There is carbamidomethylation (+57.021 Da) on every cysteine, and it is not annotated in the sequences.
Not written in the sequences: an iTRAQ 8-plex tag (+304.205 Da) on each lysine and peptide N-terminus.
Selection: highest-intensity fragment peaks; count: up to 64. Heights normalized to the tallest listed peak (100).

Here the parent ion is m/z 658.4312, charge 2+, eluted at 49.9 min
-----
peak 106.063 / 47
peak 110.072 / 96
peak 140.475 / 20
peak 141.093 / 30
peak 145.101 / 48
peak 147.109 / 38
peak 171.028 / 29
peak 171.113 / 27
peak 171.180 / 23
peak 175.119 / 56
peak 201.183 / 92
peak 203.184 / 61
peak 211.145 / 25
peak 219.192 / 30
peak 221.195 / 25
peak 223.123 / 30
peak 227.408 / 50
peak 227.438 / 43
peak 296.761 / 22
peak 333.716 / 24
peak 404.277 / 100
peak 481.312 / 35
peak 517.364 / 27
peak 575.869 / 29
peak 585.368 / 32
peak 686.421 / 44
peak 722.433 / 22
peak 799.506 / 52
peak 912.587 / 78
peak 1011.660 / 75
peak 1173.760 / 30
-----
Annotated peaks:
175.119: y1 +R
585.368: y5
686.421: y6 +T
799.506: y7 +L
912.587: y8 +I
404.277: b1 +V
517.364: b2 +I
481.312: y4-NH3
Best candidate: VILTSPLIR
Assignment confidence: very high, 99%
Lower-ranked matches: none in contention
PTMs: only the fixed ones; Formula: C54[13C]7H110N15[15N]O15; Monoisotopic mass: 1314.8542 Da; Share of listed intensity explained: 32%; Bonds covered: 5 of 8; Precursor neutral mass: 1314.848 Da

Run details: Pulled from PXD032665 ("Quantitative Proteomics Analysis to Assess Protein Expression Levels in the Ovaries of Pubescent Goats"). Source species: Capra hircus. Sample details: strain: Anhui white goat; material: ovary; itraq mix: prepubertal and pubertal ovaries. Digestion protease: trypsin. MS/MS acquired on Q Exactive HF.